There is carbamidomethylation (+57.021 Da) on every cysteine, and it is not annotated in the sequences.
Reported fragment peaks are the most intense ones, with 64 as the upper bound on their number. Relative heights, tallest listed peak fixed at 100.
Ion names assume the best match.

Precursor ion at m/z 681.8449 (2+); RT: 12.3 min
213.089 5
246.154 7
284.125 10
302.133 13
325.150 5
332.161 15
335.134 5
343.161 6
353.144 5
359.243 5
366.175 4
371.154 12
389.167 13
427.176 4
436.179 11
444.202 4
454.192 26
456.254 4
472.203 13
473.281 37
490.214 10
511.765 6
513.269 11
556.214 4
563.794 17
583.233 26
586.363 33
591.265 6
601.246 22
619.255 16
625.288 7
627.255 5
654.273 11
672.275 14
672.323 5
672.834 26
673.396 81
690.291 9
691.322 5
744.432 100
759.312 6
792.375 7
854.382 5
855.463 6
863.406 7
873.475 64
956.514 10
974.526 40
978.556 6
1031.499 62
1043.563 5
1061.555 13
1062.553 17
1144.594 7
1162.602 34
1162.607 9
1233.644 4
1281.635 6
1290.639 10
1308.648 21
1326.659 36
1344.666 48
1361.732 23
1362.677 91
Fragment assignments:
- 246.15: y2+
- 359.24: y3+
- 473.28: y4+
- 586.36: y5+
- 673.40: y6+
- 744.43: y7+
- 873.48: y8+
- 974.53: y9+
- 1061.56: y10+
- 1162.61: y11+
- 1233.64: y12+
- 302.13: b3+
- 389.17: b4+
- 490.21: b5+
- 619.26: b6+
- 690.29: b7+
- 456.25: y4-NH3+
- 855.46: y8-H2O+
- 956.51: y9-H2O+
- 1144.59: y11-H2O+
- 284.13: b3-H2O+
- 371.15: b4-H2O+
- 472.20: b5-H2O+
- 601.25: b6-H2O+
- 672.28: b7-H2O+
- 759.31: b8-H2O+
- 672.83: parent-H2O++
- 1362.68: parent+
- 1062.55: y10+ isotope
What it could be:
  EATSTEASINIAR | 0.99
Modifications: none
Mass error: -2.5 ppm
Source protein: Peptidase M16 domain protein (Amuc_0576, B2UPD6)
Position in protein: 257-269
Protein's organism: Akkermansia muciniphila

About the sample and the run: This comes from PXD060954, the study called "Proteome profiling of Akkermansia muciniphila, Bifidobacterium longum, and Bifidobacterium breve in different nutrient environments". Source organism: Akkermansia muciniphila ATCC BAA-835. Conditions of this sample: strain: ATCC BAA-835; treatment: monoculture; medium: BHI base medium; material: cell pellet; time: 24 h. Proteins were proteolysed with trypsin. The instrument used was timsTOF Pro.